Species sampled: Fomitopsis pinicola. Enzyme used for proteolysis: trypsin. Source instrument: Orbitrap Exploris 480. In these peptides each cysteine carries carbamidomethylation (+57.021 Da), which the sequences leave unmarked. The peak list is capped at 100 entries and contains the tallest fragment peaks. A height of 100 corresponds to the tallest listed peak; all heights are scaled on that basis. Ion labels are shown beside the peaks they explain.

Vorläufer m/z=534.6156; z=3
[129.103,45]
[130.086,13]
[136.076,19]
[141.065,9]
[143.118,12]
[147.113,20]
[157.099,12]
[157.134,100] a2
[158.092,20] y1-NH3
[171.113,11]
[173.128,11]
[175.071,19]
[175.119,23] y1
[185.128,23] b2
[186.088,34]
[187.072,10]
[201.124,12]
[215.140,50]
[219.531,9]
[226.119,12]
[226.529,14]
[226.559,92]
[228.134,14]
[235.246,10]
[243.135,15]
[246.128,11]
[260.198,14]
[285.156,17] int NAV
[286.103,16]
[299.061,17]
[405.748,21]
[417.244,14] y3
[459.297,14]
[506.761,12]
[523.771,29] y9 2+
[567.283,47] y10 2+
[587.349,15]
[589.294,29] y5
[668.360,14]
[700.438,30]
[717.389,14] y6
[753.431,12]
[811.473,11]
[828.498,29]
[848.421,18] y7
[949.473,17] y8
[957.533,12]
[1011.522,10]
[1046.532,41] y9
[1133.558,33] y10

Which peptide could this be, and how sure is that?
ALNAVSPTMKGDIER (99%)

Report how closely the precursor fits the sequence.
Theoretical m/z = 534.6154, thus error = +0.4 ppm.

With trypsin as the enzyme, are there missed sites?
The count is 1, after K10.